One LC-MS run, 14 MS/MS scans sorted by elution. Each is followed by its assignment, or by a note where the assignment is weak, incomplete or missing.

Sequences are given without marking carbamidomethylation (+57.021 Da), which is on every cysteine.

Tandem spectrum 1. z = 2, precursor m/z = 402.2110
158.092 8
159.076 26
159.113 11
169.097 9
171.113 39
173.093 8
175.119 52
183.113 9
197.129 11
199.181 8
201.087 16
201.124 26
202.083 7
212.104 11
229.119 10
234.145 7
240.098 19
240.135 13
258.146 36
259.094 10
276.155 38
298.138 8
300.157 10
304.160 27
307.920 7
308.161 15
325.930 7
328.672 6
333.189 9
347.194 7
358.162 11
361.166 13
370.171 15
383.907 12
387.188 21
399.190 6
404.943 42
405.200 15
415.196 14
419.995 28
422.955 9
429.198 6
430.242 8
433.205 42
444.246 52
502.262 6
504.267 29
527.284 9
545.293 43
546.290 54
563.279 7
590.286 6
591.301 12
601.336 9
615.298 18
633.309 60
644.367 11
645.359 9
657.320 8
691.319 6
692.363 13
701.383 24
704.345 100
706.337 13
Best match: VAEVEEK
Confidence in the match: highly likely
Alternative assignments: -
Bonds covered: 5 of 6; Measured neutral mass: 802.407 Da
Explained peaks:
y6 704.345
y5 633.309
b2 171.113
y2 276.155
y2-H2O 258.146
y4 504.267
y3-H2O 387.188
y5-H2O 615.298
y3 405.200
internal EVE 358.162
b3 300.157
internal AEVE 429.198

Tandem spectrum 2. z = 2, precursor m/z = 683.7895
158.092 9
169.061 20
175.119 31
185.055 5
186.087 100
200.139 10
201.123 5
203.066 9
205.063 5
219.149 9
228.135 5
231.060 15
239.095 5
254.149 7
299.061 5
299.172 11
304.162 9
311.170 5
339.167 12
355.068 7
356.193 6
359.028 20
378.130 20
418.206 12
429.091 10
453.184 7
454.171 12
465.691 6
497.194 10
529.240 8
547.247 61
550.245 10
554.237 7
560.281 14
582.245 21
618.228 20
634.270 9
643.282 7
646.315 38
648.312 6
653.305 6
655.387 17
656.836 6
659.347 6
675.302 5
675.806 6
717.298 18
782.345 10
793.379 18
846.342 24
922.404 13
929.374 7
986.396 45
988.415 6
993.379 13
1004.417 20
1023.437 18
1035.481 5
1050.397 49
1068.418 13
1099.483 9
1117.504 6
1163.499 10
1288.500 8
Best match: DSELM[+15.9949]EEVNER
Confidence in the match: more likely than not
Alternative assignments: -
Measured neutral mass: 1365.564 Da
Explained peaks:
y5 646.315
y1 175.119
y7 922.404
y3 418.206
y2 304.162
y1-NH3 158.092
b2 203.066
y7-NH3^2 453.184
y8 1035.481
b2-H2O 185.055

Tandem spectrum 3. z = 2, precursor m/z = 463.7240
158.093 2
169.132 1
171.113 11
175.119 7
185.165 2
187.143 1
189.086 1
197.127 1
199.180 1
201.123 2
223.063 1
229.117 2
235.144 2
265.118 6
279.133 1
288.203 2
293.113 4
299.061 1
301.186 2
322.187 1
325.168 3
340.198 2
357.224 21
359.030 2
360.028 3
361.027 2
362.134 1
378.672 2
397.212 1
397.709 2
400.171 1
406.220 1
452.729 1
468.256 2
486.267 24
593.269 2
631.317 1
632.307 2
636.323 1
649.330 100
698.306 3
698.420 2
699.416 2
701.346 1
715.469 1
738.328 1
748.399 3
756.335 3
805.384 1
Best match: LGYSM[+15.9949]PSR
Confidence in the match: about even
Alternative assignments: -
Measured neutral mass: 925.433 Da
Explained peaks:
b2 171.113
y1 175.119
y6 756.335
y6^2 378.672
y5 593.269
y1-NH3 158.093
y6-H2O 738.328

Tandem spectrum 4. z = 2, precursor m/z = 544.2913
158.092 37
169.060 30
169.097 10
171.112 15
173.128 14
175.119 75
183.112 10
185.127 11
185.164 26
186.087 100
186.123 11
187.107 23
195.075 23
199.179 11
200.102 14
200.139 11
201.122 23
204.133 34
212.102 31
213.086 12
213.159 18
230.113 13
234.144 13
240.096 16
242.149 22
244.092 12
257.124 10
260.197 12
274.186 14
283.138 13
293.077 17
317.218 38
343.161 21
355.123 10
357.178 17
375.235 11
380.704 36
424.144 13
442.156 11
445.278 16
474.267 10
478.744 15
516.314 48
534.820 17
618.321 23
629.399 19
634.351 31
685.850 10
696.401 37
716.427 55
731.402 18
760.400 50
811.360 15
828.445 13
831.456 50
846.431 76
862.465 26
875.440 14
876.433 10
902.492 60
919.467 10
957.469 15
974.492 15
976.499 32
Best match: IQDLNETVR
Confidence in the match: highly likely
Alternative assignments: IQDINELSR (less likely)
The evidence is split between these peptides.
Bonds covered: 7 of 8; Measured neutral mass: 1086.568 Da
Explained peaks, assuming the first:
y7 846.431
y1 175.119
y1-NH3 158.092
y5 618.321
b2 242.149
internal DLN 343.161
y6 731.402
b3 357.178
y8-NH3 957.469
y8-H2O^2 478.744
y8 974.492
y2 274.186
y3 375.235

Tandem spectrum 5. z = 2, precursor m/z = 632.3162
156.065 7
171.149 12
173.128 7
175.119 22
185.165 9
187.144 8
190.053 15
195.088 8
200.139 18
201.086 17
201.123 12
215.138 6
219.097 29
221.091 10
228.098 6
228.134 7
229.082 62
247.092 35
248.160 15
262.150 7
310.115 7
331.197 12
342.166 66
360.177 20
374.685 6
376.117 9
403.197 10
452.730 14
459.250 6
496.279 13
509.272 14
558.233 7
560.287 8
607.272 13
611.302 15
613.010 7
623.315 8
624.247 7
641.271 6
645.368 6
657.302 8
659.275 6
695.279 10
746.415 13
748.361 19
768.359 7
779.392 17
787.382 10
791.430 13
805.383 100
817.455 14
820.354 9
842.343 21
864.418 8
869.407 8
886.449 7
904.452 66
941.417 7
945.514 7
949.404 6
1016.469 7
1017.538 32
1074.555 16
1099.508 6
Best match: none found
Measured neutral mass: 1262.618 Da

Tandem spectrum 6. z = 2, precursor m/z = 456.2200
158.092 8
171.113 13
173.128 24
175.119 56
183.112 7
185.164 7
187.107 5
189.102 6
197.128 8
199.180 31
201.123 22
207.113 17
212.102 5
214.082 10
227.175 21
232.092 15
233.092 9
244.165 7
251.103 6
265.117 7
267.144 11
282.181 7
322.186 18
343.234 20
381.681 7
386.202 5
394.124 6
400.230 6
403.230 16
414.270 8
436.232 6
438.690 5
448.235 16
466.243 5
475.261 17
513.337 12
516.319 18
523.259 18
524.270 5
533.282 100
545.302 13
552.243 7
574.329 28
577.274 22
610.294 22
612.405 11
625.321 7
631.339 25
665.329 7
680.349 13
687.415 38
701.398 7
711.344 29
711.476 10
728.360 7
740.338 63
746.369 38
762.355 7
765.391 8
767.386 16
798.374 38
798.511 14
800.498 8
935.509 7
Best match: SGSFPNFR
Confidence in the match: highly likely
Alternative assignments: -
Bonds covered: 6 of 7; Measured neutral mass: 910.425 Da
Explained peaks:
y4 533.282
y1 175.119
y2 322.186
y6 767.386
b3 232.092
y5 680.349
y4^2 267.144
b3-H2O 214.082
y1-NH3 158.092
y3 436.232

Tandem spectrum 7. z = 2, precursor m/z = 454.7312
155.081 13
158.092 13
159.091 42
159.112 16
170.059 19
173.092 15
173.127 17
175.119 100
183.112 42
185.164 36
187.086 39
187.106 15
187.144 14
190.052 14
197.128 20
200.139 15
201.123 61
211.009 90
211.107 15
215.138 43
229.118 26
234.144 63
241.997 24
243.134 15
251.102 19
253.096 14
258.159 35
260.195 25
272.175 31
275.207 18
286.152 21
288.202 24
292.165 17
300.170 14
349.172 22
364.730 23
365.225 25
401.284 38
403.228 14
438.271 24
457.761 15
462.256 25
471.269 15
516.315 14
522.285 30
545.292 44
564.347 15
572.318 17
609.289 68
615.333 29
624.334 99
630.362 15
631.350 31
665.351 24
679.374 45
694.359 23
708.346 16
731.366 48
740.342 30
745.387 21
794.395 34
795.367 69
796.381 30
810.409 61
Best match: IWM[+15.9949]LDSK
Confidence in the match: highly likely
Alternative assignments: -
Bonds covered: 5 of 6; Measured neutral mass: 907.448 Da
Explained peaks:
y6 795.367
y5 609.289
y2 234.144
y6-CH4SO 731.366
y5-CH4SO 545.292
Imm-W 159.091
a2 272.175
y4 462.256
y3 349.172
b2 300.170

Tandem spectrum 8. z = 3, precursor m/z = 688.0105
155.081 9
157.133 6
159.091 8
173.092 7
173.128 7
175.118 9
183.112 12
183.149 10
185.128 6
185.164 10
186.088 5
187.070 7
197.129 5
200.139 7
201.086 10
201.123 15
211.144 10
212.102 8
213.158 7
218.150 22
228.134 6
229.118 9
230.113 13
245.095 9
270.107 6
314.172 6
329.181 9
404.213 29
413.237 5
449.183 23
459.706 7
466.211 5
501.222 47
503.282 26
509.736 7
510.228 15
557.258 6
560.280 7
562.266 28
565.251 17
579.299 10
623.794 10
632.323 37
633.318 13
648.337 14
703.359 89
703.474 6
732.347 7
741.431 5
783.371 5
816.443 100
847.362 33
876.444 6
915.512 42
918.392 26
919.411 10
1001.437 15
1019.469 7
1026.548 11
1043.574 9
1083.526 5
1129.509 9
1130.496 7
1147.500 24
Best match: unknown
Measured neutral mass: 2061.010 Da

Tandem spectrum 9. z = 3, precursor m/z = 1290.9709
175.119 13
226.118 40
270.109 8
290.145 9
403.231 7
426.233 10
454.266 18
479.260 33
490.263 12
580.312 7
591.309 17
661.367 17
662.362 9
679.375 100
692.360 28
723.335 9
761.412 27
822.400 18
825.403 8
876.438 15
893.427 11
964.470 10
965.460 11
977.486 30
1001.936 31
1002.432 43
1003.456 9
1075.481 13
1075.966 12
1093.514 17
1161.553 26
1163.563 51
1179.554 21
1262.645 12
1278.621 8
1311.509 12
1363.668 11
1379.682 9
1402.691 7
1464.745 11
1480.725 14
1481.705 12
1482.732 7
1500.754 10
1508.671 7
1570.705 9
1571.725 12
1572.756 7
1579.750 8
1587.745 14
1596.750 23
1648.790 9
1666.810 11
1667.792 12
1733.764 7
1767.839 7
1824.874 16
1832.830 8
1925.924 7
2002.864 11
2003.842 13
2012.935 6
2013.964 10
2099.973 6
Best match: no reliable match
Measured neutral mass: 3869.891 Da

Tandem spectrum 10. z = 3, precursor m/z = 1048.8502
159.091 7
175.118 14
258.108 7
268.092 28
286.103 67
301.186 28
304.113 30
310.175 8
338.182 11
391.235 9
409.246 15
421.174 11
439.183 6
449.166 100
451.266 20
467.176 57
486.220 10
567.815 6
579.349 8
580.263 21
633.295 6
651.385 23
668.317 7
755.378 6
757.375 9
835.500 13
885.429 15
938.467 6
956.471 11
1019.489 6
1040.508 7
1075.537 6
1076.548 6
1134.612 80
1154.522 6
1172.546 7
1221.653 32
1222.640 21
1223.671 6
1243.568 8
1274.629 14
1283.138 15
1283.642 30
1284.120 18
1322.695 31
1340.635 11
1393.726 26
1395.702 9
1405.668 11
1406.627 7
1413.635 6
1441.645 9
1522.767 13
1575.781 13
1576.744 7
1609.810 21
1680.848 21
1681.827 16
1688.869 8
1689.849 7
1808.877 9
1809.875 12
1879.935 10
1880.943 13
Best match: [+42.0106]-SSSYLPATTDSLAQASEATSPSDAISILYR
Confidence in the match: almost certain
Alternative assignments: -
Bonds covered: 17 of 29; Measured neutral mass: 3143.529 Da
Explained peaks:
b4-H2O 449.166
y10 1134.612
b3-H2O 286.103
b4 467.176
y11 1221.653
y12 1322.695
y25^2 iso1 1283.642
b3 304.113
y13 1393.726
y5 651.385
y15 1609.810
b5 580.263
y16 1680.848
y3 451.266
y25^2 1283.138
y7-H2O^2 409.246
y1 175.118
y25-NH3^2 1274.629
y18 iso1 1880.943
y14 1522.767
y7 835.500
y17 iso1 1809.875
y2 338.182
y18 1879.935
internal PATTD 486.220
y17 1808.877
a4 439.183
y10^2 567.815

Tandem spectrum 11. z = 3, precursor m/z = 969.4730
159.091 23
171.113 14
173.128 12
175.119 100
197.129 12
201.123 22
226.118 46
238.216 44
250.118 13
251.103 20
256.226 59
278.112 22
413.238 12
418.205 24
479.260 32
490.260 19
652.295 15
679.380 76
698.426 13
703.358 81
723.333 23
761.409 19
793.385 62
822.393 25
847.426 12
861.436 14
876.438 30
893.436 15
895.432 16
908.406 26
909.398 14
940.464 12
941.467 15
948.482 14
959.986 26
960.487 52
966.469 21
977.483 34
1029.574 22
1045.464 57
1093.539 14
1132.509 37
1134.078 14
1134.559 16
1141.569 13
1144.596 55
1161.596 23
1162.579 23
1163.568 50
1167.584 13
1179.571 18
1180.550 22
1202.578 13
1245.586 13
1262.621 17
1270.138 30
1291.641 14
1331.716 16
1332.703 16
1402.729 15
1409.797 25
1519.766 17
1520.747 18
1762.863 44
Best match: none found
Measured neutral mass: 2905.397 Da

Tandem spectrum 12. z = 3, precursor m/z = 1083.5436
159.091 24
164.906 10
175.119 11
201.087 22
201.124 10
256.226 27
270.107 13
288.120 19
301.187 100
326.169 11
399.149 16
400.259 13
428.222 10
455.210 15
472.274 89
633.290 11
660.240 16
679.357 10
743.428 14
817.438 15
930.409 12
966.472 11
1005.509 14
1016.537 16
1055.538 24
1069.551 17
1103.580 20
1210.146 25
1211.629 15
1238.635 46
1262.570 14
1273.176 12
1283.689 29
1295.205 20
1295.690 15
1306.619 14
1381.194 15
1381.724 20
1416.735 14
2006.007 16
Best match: AESEAGDIGPLVTEADIQHIVSSWTGIPVEK
Confidence in the match: highly likely
Alternative assignments: -
Bonds covered: 11 of 30; Measured neutral mass: 3247.609 Da
Explained peaks:
y4 472.274
y23^2 1238.635
y22^2 1210.146
Imm-W 159.091
y19^2 1055.538
b2 201.087
y24^2 1295.205
y10 1103.580
b3 288.120
b7 660.240
y9 1016.537
b4-H2O 399.149
y7 743.428
y27^2 1416.735
b3-H2O 270.107
internal PVE 326.169
internal VT 201.124

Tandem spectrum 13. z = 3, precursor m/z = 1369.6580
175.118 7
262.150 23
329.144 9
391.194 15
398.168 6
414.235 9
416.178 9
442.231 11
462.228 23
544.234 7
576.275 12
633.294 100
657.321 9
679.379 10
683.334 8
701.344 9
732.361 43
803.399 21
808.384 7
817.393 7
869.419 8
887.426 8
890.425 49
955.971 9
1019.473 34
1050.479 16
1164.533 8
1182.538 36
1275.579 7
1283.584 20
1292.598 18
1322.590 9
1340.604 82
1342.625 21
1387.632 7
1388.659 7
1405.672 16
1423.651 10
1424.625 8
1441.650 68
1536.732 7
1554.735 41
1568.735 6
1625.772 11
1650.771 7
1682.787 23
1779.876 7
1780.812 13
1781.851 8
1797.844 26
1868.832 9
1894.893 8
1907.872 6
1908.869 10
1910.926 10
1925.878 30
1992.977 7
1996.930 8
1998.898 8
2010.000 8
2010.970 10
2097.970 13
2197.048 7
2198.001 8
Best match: unknown
Measured neutral mass: 4105.952 Da

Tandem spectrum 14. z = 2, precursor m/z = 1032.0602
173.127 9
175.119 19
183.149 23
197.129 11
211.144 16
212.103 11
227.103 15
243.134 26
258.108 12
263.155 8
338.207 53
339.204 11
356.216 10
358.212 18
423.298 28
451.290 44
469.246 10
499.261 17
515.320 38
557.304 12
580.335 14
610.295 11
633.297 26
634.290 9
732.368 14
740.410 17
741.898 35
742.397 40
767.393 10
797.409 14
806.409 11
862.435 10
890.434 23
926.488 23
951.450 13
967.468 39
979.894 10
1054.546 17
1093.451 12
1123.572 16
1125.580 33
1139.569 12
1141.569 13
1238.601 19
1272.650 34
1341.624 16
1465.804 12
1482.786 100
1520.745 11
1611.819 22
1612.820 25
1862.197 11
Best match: no confident match
Measured neutral mass: 2062.106 Da

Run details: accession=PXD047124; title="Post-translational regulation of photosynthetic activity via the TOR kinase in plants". The sample material stems from Nicotiana benthamiana. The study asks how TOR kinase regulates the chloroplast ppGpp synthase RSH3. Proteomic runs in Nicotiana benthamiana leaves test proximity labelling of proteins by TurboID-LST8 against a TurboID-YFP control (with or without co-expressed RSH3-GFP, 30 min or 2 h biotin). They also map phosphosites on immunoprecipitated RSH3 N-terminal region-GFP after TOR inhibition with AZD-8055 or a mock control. Experimental condition: material: leaf; treatment: biotin labelling; time: 30 min; extract: streptavidin enrichment of biotinylated proteins. Protease: trypsin. The mass spectrometer used was Q Exactive, with HCD as the fragmentation method.